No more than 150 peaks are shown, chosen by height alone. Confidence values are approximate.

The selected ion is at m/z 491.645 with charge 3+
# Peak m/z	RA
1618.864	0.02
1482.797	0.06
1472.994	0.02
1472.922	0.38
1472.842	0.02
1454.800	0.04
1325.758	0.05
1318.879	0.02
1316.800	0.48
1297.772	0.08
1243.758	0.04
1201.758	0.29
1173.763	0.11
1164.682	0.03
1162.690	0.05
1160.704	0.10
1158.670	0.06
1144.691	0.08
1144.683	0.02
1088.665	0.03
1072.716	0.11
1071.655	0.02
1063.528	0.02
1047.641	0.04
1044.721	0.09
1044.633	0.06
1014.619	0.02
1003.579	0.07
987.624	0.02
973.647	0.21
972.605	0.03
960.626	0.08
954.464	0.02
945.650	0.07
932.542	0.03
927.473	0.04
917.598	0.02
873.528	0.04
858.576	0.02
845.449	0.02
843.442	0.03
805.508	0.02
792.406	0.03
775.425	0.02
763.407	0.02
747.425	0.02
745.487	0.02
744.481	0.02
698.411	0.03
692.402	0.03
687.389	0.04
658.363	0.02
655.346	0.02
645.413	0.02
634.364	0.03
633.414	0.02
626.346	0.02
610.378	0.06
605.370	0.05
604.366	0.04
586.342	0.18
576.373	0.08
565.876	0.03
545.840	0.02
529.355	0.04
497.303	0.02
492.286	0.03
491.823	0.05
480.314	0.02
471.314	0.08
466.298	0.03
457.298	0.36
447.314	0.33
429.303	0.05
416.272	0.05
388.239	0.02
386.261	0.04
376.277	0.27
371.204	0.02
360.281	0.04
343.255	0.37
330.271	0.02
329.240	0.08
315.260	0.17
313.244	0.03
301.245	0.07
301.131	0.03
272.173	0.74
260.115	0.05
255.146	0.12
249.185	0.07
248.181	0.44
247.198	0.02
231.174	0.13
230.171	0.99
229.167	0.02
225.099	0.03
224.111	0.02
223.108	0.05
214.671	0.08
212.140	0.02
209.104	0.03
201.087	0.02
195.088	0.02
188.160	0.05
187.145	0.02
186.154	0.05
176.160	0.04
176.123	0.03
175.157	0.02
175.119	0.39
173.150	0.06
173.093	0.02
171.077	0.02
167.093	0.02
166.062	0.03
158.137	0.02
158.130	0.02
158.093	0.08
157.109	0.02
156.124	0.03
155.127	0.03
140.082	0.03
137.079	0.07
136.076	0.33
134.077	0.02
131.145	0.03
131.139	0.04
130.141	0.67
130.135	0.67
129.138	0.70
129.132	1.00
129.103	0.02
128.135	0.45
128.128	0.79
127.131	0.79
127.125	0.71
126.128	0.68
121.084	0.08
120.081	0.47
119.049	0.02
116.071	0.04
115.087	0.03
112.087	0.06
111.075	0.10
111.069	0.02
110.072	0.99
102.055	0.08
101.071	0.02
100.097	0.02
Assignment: (tmt)-VSLSK(tmt)VEPR
Assignment confidence: 99%
Modified residues: a TMT 6/10/11-plex tag on the N-terminus and a TMT 6/10/11-plex tag on K5
Intensity explained: 57%
Backbone bonds with an ion: 7 of 8
From protein: Very large A-kinase anchor protein (CRYBG3, Q68DQ2)
Position in protein: 841-849
Neutral mass: 1471.913 Da
Ion assignments: 102.055 imm E | 112.087 imm R-NH3 | 126.128 tag reporter | 127.125 tag reporter | 127.131 tag reporter | 128.128 tag reporter | 128.135 tag reporter | 129.132 tag reporter | 129.138 tag reporter | 130.135 tag reporter | 130.141 tag reporter | 131.139 tag reporter | 131.145 tag reporter | 157.109 y1-H2O | 158.093 y1-NH3 | 175.119 y1 | 176.123 y1 iso1 | 230.171 whole tag | 231.174 whole tag iso1 | 255.146 y2-NH3 | 272.173 y2 | 301.245 a1 | 329.240 b1 | 416.272 b2 | 529.355 b3 | 645.413 internal SLSK(tmt) | 945.650 a5 | 973.647 b5 | 1044.721 a6 | 1072.716 b6 | 1144.691 y8 | 1173.763 a7 | 1201.758 b7 | 1472.922 precursor

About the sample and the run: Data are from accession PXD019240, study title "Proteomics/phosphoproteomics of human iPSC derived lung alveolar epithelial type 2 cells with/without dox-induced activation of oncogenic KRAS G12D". The origin of the sample is Homo sapiens. Conditions of this sample: strain: iPSC line with NKX2-1 GFP and SFTPC tdTomato reporters; material: iPSC-derived alveolar epithelial type 2 cells; genotype: doxycycline-inducible KRAS G12D in AAVS1; extract: whole proteome; tmt mix: doxycycline vs vehicle. The digest was prepared with trypsin. Measured on Q Exactive HF-X. Multiply charged fragments may be listed at their singly charged m/z, since the data were charge-deconvoluted.